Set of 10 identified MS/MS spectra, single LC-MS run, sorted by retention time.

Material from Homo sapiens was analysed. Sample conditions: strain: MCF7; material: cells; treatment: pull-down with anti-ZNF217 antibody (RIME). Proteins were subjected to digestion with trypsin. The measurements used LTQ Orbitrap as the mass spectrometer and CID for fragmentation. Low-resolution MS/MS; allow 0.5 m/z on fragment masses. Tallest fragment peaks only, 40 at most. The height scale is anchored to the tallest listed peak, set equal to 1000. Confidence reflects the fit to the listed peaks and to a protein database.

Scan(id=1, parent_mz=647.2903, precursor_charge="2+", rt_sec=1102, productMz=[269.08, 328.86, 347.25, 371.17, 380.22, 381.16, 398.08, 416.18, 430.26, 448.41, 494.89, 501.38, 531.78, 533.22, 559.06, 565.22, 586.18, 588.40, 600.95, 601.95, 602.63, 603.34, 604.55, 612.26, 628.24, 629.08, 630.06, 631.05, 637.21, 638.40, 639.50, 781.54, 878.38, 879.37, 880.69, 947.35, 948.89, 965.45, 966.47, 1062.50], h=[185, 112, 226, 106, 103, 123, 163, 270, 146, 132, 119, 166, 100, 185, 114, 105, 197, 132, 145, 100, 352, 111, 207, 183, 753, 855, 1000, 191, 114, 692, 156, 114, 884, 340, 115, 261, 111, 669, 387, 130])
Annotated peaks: 878.38 (y8) | 638.40 (parent-H2O^2+) | 965.45 (y9) | 966.47 (y9 isotope) | 879.37 (y8 isotope) | 416.18 (b5) | 947.35 (b10) | 347.25 (y3) | 533.22 (y5) | 398.08 (b5-H2O) | 1062.50 (b11)
Top candidate: AGAESPTM(+15.99)SVDGR (prob. 0.99)
Explained intensity: 40%
Bond coverage: 5 of 12
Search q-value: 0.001
Protein: Zinc finger protein 217 (ZNF217, O75362)
Organism: Homo sapiens

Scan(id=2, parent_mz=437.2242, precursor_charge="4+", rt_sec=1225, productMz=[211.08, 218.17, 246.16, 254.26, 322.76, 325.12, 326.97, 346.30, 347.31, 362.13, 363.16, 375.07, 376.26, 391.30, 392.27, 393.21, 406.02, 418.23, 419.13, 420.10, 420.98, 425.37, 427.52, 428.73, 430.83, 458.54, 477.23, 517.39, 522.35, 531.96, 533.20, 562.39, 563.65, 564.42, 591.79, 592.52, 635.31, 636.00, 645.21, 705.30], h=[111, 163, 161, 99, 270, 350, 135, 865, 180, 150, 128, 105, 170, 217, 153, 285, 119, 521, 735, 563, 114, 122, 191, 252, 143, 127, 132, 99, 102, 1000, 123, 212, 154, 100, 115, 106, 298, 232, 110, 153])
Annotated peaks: 346.30 (y3) | 325.12 (a3) | 635.31 (b11^2+) | 477.23 (y4) | 591.79 (b10^2+) | 254.26 (b2)
Top candidate: RPVSYQHLSNSMAQK (prob. 0.90)
Explained intensity: 20%
Bond coverage: 4 of 14
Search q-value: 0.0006
Protein: Zinc finger protein 217 (ZNF217, O75362)
Organism: Homo sapiens

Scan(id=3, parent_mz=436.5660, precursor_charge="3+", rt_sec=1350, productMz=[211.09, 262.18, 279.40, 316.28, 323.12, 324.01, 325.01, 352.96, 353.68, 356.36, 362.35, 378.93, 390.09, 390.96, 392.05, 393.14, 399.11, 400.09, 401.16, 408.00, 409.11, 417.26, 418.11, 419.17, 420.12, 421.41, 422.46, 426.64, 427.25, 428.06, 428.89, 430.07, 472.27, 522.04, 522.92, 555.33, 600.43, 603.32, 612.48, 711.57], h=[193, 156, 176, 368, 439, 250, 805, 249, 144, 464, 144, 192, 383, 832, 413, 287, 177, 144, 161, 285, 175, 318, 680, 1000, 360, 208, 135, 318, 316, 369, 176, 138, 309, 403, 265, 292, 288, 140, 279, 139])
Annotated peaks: 418.11 (b4 or b8^2+) | 522.04 (b10-H2O^2+) | 401.16 (b4-NH3) | 262.18 (b2) | 603.32 (y5)
Top candidate: FNGVSEAELLTK (prob. 0.90)
Explained intensity: 12%
Bond coverage: 2 of 11
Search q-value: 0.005
Protein: G/T mismatch-specific thymine DNA glycosylase (TDG, Q13569)
Organism: Homo sapiens

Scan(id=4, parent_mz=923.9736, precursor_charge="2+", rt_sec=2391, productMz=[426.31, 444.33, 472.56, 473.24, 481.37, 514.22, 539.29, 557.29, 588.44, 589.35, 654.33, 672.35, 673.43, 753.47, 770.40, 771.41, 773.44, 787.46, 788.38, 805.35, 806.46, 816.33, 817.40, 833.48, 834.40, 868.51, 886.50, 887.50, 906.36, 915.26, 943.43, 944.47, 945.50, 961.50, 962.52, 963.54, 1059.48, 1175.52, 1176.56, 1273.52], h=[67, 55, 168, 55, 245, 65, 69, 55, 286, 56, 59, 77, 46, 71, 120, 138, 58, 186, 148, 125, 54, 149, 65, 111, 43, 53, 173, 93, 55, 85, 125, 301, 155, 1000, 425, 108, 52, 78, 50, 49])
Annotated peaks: 961.50 (y8) | 962.52 (y8 isotope) | 944.47 (y8-NH3) | 588.44 (y10^2+) | 481.37 (y8^2+) | 787.46 (y14^2+) | 886.50 (b9) | 945.50 (y8-NH3 isotope) | 816.33 (y7-NH3) | 771.41 (b8) | 833.48 (y7) | 887.50 (b9 isotope) | 915.26 (parent-H2O^2+) | 1175.52 (y10) | 672.35 (b7) | 753.47 (b8-H2O) | 539.29 (b6-H2O) | 426.31 (b5-H2O) | 817.40 (y7-NH3 isotope) | 654.33 (b7-H2O) | 444.33 (b5) | 557.29 (b6) | 868.51 (b9-H2O) | 1059.48 (y9-NH3) | 1176.56 (y10 isotope) | 1273.52 (y11-NH3) | 834.40 (y7 isotope)
Top candidate: SSVVALDVDQPGANYRR (prob. 0.90)
Explained intensity: 78%
Bond coverage: 7 of 16
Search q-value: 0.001
Protein: Zinc finger protein 217 (ZNF217, O75362)
Organism: Homo sapiens

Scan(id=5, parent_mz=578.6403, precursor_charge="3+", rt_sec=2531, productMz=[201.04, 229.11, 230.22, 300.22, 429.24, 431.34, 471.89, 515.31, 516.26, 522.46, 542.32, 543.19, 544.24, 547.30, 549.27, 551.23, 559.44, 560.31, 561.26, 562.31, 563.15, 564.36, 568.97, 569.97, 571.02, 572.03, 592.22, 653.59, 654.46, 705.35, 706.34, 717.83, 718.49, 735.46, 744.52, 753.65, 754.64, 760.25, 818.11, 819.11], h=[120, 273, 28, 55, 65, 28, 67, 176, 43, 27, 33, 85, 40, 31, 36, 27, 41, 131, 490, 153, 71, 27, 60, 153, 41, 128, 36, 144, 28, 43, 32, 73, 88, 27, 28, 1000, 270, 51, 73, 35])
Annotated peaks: 753.65 (y13^2+) | 229.11 (b2) | 515.31 (y9^2+) | 653.59 (y11^2+) | 572.03 (y10^2+) | 201.04 (a2) | 818.11 (y14^2+) | 717.83 (y12^2+) | 471.89 (y8^2+) | 429.24 (b4) | 300.22 (b3) | 705.35 (b6) | 559.44 (b10^2+) | 592.22 (b5)
Top candidate: VEAEYLSPLDKSQVR (prob. 0.99)
Explained intensity: 53%
Bond coverage: 8 of 14
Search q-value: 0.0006
Protein: Zinc finger protein 217 (ZNF217, O75362)
Organism: Homo sapiens

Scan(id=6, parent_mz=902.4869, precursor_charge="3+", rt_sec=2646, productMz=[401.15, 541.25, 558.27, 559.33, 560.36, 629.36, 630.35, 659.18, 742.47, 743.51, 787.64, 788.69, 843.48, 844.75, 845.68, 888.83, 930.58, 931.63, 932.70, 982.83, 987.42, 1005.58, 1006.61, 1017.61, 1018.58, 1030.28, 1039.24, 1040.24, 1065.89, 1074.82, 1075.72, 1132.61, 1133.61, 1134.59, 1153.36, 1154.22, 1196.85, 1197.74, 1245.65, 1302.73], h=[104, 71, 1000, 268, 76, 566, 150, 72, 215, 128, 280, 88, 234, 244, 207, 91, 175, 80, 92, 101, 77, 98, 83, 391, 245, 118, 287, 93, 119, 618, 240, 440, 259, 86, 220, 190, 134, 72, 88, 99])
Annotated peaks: 558.27 (y5) | 1074.82 (b23^2+) | 629.36 (y6) | 1132.61 (y11) | 1017.61 (y10) | 1039.24 (b22^2+) | 787.64 (b17^2+) | 559.33 (y5 isotope) | 1133.61 (y11 isotope) | 1018.58 (y10 isotope) | 843.48 (y8) | 1153.36 (y24^2+) | 742.47 (y7) | 930.58 (y9) | 630.35 (y6 isotope) | 1196.85 (y25^2+) | 743.51 (y7 isotope) | 1030.28 (b22-H2O^2+) | 401.15 (b4) | 982.83 (b21^2+) | 1302.73 (y13) | 1005.58 (b11) | 888.83 (b19^2+) | 1245.65 (y12) | 931.63 (y9 isotope) | 987.42 (b11-H2O) | 659.18 (b14^2+) | 541.25 (y5-NH3)
Top candidate: GKQSPPGPGKAPLTSGIDSSTLAPSNLK (prob. 0.90)
Explained intensity: 81%
Bond coverage: 13 of 27
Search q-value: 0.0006
Protein: Zinc finger protein 217 (ZNF217, O75362)
Organism: Homo sapiens

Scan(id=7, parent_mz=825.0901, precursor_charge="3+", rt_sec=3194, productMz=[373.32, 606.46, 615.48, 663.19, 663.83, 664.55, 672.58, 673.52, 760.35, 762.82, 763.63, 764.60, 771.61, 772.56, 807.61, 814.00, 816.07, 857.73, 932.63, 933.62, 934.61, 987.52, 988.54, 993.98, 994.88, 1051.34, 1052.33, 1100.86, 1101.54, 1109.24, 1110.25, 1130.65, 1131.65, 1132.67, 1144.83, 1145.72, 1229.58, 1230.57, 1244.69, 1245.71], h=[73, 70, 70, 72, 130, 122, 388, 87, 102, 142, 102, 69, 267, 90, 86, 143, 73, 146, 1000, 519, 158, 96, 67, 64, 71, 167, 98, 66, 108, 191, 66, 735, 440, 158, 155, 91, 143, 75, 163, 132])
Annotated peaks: 932.63 (y8) | 1130.65 (y10) | 933.62 (y8 isotope) | 1131.65 (y10 isotope) | 672.58 (b13^2+) | 771.61 (b15^2+) | 1109.24 (y20^2+) | 1051.34 (b20^2+) | 1244.69 (y11) | 1144.83 (y21^2+) | 857.73 (y15^2+) | 1229.58 (b12) | 1245.71 (y11 isotope) | 1101.54 (b11) | 760.35 (b8) | 987.52 (b10) | 1230.57 (b12 isotope) | 373.32 (y3) | 615.48 (b12^2+) | 606.46 (b12-H2O^2+) | 988.54 (b10 isotope)
Top candidate: NAADDSADKVNKNPTPAYLDLLK (prob. 0.99)
Explained intensity: 73%
Bond coverage: 9 of 22
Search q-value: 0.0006
Protein: Zinc finger protein 217 (ZNF217, O75362)
Organism: Homo sapiens

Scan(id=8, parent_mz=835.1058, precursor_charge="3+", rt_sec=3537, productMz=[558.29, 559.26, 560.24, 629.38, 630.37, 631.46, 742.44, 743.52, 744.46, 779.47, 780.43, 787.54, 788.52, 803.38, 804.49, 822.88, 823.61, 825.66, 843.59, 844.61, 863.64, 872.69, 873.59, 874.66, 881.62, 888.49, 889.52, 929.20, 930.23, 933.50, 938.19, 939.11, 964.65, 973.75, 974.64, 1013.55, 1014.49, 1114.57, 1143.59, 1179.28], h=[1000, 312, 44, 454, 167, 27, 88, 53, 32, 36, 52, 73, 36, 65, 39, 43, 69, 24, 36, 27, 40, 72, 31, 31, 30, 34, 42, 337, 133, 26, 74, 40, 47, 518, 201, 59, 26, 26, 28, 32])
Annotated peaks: 558.29 (y5) | 973.75 (b21^2+) | 629.38 (y6) | 929.20 (b20-H2O^2+) | 559.26 (y5 isotope) | 630.37 (y6 isotope) | 742.44 (y7) | 787.54 (b17^2+) | 803.38 (b9) | 1013.55 (b11) | 743.52 (y7 isotope) | 804.49 (b9 isotope) | 843.59 (y8) | 1179.28 (b25^2+) | 881.62 (b19^2+) | 1014.49 (b11 isotope)
Top candidate: (-17.03)-QSPPGPGKAPLTSGIDSSTLAPSNLK (prob. 0.90)
Explained intensity: 73%
Bond coverage: 8 of 25
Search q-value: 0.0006
Protein: Zinc finger protein 217 (ZNF217, O75362)
Organism: Homo sapiens

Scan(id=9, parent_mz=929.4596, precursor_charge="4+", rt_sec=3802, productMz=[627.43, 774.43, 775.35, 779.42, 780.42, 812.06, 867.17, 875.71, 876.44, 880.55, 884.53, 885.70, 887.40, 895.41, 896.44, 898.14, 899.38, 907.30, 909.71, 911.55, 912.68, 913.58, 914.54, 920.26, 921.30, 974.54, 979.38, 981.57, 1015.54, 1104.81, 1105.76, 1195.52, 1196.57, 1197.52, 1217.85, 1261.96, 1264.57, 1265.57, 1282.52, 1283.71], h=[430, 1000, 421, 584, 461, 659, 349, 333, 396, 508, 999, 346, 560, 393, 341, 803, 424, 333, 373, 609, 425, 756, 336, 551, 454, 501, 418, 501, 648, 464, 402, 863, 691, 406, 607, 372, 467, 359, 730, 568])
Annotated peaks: 774.43 (y6) | 1195.52 (b12) | 1282.52 (b13) | 1196.57 (b12 isotope) | 1015.54 (y8) | 1283.71 (b13 isotope) | 887.40 (y7) | 1104.81 (y19^2+) | 627.43 (y5) | 775.35 (y6 isotope) | 979.38 (b10 or y26^3+)
Top candidate: KTAFGTSSAQTDSPQGGM(+15.99)PSSREDFLQLFNLRPK (prob. 0.85)
Explained intensity: 33%
Bond coverage: 7 of 33
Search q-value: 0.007
Protein: Zinc finger protein 217 (ZNF217, O75362)
Organism: Homo sapiens

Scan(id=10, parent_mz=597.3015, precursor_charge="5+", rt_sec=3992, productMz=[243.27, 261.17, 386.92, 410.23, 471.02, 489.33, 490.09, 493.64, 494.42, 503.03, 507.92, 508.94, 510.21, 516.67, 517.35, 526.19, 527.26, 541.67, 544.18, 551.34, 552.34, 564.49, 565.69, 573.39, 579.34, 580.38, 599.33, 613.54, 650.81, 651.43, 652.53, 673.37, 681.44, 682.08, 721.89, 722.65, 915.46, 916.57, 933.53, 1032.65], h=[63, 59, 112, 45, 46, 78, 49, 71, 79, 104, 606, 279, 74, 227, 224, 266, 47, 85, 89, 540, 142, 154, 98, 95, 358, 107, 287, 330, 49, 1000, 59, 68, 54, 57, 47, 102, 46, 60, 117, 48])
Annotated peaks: 651.43 (y18^3+) | 613.54 (y17^3+) | 526.19 (b5-H2O) | 933.53 (b8) | 573.39 (b10^2+) | 544.18 (b5) | 541.67 (y14^3+) | 673.37 (b6-H2O) | 261.17 (b2) | 1032.65 (b9) | 527.26 (b5-H2O isotope) | 915.46 (b8-H2O)
Top candidate: EMPSVFQNVLGSAVLSPAHKDTQDFHK (prob. 0.90)
Explained intensity: 35%
Bond coverage: 6 of 26
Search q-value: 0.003
Protein: Zinc finger protein 217 (ZNF217, O75362)
Organism: Homo sapiens